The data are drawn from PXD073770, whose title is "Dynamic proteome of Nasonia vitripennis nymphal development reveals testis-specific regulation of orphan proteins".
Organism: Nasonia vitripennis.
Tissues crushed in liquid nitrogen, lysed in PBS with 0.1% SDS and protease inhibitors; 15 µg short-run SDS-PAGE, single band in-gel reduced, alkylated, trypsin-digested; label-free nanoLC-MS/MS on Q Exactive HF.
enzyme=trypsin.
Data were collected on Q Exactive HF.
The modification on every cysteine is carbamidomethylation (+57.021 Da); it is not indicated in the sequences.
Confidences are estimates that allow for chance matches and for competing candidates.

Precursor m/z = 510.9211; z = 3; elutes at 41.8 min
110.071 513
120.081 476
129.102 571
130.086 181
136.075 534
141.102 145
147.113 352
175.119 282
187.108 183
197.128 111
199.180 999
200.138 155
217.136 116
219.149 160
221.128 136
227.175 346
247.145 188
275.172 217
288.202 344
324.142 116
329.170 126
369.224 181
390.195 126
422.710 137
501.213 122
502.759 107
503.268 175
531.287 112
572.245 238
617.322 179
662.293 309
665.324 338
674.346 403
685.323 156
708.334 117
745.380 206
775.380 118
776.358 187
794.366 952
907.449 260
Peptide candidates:
- TFHDALTAGNLDGAK	99%
Modified residues: none
Formula: C66H103N19O23
Monoisotopic mass: 1529.7474 Da
Backbone bonds with an ion: 9 of 14
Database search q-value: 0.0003
Interpreted peaks:
* 110.071 = immonium H
* 120.081 = immonium F
* 129.102 = y1-H2O
* 130.086 = y1-NH3
* 147.113 = y1
* 200.138 = y2-H2O
* 221.128 = a2
* 275.172 = y3
* 390.195 = y4
* 501.213 = b4
* 572.245 = b5
* 617.322 = y6
* 674.346 = y7
* 685.323 = b6
* 745.380 = y8